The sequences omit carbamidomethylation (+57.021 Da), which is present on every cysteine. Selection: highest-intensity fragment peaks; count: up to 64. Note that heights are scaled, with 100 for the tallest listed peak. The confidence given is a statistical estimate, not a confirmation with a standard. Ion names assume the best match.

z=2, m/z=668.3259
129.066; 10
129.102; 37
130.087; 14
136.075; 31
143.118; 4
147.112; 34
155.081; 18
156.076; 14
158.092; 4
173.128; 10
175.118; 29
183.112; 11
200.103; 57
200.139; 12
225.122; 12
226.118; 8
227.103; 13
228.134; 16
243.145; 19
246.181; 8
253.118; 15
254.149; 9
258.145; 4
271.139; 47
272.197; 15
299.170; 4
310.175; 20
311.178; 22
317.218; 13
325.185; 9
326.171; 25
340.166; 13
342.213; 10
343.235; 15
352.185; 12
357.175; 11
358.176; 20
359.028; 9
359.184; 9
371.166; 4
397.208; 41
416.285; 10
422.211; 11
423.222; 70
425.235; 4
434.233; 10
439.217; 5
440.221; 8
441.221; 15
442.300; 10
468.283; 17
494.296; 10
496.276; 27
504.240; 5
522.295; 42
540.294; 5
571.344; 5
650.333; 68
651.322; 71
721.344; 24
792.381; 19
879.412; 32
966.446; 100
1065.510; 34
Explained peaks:
| m/z | ion |
|---|---|
| 129.066 | b2 |
| 158.092 | y1-17 |
| 175.118 | y1 |
| 200.103 | b3 |
| 243.145 | a4 |
| 258.145 | int AVS |
| 271.139 | b4 |
| 434.233 | y4 |
| 721.344 | y7 |
| 792.381 | y8 |
| 879.412 | y9 |
| 966.446 | y10 |
| 1065.510 | y11 |
Peptide call: GAAAVSSAASETGTR (very strong)
Modifications: none
Precursor mass error: -4.0 ppm
Bonds covered: 9 of 14
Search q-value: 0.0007
Organism: Mus musculus
Observed mass: 1334.637 Da
Stretches of unproven order: G1-A2, A9-E11, T12-T14

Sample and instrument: The analysed material came from Mus musculus. Sample conditions: material: male germ cells; time: round spermatids; fraction: fraction 1. The proteins were cleaved with trypsin. MS/MS on Q Exactive HF, fragmentation by HCD.